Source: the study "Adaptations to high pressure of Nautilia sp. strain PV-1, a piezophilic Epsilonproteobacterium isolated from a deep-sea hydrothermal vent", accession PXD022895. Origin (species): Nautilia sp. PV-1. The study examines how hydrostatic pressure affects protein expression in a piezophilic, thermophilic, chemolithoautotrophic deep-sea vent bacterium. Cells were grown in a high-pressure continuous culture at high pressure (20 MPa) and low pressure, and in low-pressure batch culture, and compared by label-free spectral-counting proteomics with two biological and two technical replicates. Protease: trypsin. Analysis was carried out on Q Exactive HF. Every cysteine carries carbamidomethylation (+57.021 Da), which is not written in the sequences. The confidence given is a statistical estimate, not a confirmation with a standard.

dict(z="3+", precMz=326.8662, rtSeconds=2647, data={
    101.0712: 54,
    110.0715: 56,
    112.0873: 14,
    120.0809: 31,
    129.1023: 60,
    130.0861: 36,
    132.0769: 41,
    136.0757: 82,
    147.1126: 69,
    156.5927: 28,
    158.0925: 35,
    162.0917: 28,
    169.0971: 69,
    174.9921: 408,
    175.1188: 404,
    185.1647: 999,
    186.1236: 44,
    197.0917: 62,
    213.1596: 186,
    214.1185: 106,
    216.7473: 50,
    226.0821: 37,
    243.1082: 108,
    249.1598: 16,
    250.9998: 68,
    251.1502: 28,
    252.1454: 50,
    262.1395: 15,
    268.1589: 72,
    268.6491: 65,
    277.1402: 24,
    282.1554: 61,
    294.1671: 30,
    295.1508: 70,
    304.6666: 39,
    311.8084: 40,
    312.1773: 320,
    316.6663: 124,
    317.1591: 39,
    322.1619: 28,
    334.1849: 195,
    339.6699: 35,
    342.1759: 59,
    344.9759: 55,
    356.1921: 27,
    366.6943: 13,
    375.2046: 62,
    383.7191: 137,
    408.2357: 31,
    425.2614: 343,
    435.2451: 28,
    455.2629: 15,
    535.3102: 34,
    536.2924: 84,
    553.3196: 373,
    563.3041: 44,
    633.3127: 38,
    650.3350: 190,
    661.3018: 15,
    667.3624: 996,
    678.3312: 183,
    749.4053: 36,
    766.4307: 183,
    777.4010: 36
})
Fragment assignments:
* 101.07 = Q immonium
* 110.07 = H immonium
* 112.09 = R-NH3 immonium
* 156.59 = y(2)++
* 158.09 = y(1)-NH3
* 175.12 = y(1)
* 185.16 = a(2)
* 186.12 = internal VN-CO
* 213.16 = b(2)
* 214.12 = internal VN
* 243.11 = internal NQ
* 251.15 = internal LH
* 268.65 = y(4)-NH3++
* 294.17 = y(2)-H2O
* 295.15 = y(2)-NH3
* 312.18 = y(2)
* 334.18 = y(5)++
* 342.18 = internal VNQ
* 356.19 = internal NQL
* 375.20 = y(6)-NH3++
* 383.72 = y(6)++
* 408.24 = y(3)-NH3
* 425.26 = y(3)
* 455.26 = internal IVNQ
* 535.31 = y(4)-H2O
* 536.29 = y(4)-NH3
* 553.32 = y(4)
* 650.34 = y(5)-NH3
* 667.36 = y(5)
* 749.41 = y(6)-NH3
* 766.43 = y(6)
Interpretation: VIVNQLHR
ID confidence: secure
Modifications: none; Chemical formula: C43H75N15O11; Matched intensity: 73%; Cleavages seen: 6 of 7; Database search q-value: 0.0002; Measured neutral mass: 977.577 Da; Stretches of unproven order: V1-I2